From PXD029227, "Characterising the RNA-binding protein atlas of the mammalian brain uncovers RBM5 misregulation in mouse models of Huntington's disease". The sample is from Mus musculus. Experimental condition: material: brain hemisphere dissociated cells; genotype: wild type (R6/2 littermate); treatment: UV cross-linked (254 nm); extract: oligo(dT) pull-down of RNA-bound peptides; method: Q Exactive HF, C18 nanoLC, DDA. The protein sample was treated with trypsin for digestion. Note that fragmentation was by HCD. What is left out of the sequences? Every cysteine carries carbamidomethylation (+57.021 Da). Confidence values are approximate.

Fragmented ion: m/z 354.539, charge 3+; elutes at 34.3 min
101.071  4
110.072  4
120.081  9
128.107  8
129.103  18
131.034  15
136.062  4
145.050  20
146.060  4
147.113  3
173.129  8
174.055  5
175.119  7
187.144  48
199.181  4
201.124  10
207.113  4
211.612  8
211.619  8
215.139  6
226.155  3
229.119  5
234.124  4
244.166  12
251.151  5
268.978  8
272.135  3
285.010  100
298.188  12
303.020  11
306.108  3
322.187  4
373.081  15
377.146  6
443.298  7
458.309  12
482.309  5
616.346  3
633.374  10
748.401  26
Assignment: VTLDW(kyn)AKPK
Estimated confidence: probable, 90%
PTMs: oxidation to kynurenine on W5
Theoretical neutral mass: 1060.5917 Da
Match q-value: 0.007
Precursor neutral mass: 1060.595 Da
Fragment ions: 748.40 [y6]; 129.10 [y1-H2O]; 244.17 [y2]; 633.37 [y5]; 201.12 [b2]; 173.13 [a2]; 443.30 [y4]; 147.11 [y1]; 616.35 [y5-NH3]; 226.16 [y2-H2O]